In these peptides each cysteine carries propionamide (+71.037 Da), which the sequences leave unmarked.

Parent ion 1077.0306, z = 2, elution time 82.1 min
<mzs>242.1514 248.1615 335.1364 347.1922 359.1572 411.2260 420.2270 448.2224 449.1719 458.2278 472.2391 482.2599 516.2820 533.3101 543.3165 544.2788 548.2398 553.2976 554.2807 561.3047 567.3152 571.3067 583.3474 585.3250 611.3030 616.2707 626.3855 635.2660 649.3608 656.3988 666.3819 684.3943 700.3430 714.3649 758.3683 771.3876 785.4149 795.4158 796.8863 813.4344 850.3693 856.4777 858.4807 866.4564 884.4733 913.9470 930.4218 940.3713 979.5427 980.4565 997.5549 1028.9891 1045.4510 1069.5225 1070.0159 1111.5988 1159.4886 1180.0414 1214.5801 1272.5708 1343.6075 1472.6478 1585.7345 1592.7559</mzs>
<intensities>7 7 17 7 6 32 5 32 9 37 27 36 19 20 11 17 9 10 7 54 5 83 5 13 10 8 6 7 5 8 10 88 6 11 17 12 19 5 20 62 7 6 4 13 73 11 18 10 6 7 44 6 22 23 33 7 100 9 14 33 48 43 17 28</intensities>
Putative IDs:
1) GYNLLPSITDVTM[Oxidation]ENNLSR 0.90
Mods: oxidation on M13; Chemical formula: C91H149N25O33S; Calculated monoisotopic mass: 2152.0470 Da; Taxon: Homo sapiens; Measured neutral mass: 2152.047 Da; Order not shown by the fragments: G1-N3, P6-I8, T9-V11, T12-R19
Matched peaks: 335.1364 [b(3)] | 420.2270 [a(4)] | 448.2224 [b(4)] | 533.3101 [a(5)] | 544.2788 [b(5)-NH3] | 561.3047 [b(5)] | 714.3649 [y(6)-H2O] | 796.8863 [y(14)(2+)] | 858.4807 [b(8)] | 980.4565 [y(8)] | 1592.7559 [y(14)]
Probably mixed in: VTEQLIEAINNGDFEAYTK [z=2] - 248.1615 [y(2)] | 411.2260 [y(3)] | 458.2278 [b(4)] | 482.2599 [y(4)] | 571.3067 [b(5)] | 611.3030 [y(5)] | 684.3943 [b(6)] | 813.4344 [b(7)] | 884.4733 [b(8)] | 930.4218 [y(8)] | 997.5549 [b(9)] | 1111.5988 [b(10)]

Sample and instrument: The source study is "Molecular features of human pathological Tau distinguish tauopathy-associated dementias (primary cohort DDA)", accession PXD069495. The biological material was derived from Homo sapiens. The sample: material: cerebral cortex; clinical group: chronic traumatic encephalopathy; extract: sarkosyl-insoluble fraction. Proteolysis: trypsin. Spectra from timsTOF Pro.